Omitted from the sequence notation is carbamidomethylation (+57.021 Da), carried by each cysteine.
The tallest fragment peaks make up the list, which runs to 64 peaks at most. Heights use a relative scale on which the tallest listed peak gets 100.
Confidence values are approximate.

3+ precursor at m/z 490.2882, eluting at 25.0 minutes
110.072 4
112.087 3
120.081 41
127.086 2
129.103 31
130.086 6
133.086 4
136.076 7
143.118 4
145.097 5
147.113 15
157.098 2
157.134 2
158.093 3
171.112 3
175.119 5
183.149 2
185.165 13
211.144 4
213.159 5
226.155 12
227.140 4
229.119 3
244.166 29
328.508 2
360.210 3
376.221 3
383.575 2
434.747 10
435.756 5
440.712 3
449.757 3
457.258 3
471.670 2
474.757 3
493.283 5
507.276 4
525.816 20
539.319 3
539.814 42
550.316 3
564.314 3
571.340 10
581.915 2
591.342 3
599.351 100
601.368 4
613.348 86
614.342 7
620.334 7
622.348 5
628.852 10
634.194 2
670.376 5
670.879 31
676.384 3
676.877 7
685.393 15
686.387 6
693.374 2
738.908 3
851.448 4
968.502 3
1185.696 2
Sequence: VIDRPMRPLFPK
Reliability: secure
Modified residues: none; Chemical formula: C68H113N19O15S; Calculated monoisotopic mass: 1467.8384 Da; Precursor error: +3.0 ppm; Share of listed intensity explained: 58%; Backbone bonds with an ion: 8 of 11; From protein: Polyribonucleotide nucleotidyltransferase (pnp, B0M9S4); Protein positions: 110-121; Neutral mass: 1467.843 Da; Order not fixed by the main ion series: P5-R7, P8-L9
Marked peaks:
| m/z | ion |
|---|---|
| 112.09 | immonium R-NH3 |
| 120.08 | immonium F |
| 129.10 | y1-H2O+ |
| 130.09 | y1-NH3+ |
| 147.11 | y1+ |
| 183.15 | int(PL-CO) |
| 185.17 | a2+ |
| 211.14 | int(PL) |
| 213.16 | b2+ |
| 226.16 | y2-H2O+ |
| 227.14 | y2-NH3+ |
| 229.12 | int(ID) |
| 244.17 | y2+ |
| 434.75 | b7++ |
| 474.76 | b8-NH3++ |
| 493.28 | y8++ |
| 539.81 | b9++ |
| 564.31 | b5-NH3+ |
| 571.34 | y9++ |
| 601.37 | y5+ |
| 613.35 | b10++ |
| 620.33 | y10-NH3++ |
| 628.85 | y10++ |
| 676.38 | y11-H2O++ |
| 676.88 | y11-NH3++ |
| 685.39 | y11++ |
| 851.45 | b7-NH3+ |

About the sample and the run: The study's record names Anaerostipes caccae and Pseudoramibacter alactolyticus. Digested with trypsin. Fragmentation by HCD; spectra measured on Q Exactive.